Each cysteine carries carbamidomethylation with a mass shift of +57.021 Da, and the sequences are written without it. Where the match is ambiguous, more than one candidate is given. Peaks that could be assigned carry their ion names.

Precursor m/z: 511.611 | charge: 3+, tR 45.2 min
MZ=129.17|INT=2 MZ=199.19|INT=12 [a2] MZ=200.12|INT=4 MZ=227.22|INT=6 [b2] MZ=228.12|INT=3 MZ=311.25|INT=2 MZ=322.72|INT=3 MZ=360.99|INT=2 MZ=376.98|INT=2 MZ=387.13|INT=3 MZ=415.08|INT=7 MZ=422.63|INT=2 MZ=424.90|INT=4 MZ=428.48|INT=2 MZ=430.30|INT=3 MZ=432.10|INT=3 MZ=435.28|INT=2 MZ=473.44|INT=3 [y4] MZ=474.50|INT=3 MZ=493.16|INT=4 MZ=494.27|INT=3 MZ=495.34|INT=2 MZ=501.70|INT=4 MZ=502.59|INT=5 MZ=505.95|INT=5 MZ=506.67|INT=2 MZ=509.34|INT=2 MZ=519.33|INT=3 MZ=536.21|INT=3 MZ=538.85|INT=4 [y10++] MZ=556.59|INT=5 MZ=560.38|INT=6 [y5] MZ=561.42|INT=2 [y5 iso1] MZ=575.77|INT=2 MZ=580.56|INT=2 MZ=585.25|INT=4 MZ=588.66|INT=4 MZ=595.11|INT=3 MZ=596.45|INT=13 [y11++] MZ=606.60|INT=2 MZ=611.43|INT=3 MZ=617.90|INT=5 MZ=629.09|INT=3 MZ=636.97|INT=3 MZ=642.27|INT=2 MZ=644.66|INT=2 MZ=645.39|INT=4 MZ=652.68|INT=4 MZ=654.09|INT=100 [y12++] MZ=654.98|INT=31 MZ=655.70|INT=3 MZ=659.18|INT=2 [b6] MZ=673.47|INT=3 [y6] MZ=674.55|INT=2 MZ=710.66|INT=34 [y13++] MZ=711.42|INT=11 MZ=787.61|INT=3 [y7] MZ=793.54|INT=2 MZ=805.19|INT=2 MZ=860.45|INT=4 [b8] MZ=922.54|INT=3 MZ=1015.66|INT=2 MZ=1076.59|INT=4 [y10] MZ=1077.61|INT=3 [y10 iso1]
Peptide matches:
1. IIDDSDSNLSVVKK [uncertain]
2. ILDDSDSNLSVVKK [uncertain]
Mass alone cannot separate the I and L versions.
Neutral mass: 1531.811 Da

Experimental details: The biological source of the sample is Homo sapiens. Conditions of this sample: strain: HEK293 Flp-In T-REx; material: centrosome-nucleus complexes; extract: streptavidin pull-down (BioID). The protease used was trypsin. The mass spectrometer used was Orbitrap Fusion, with CID as the fragmentation method. The fragment scans are low resolution (about ±0.5 m/z).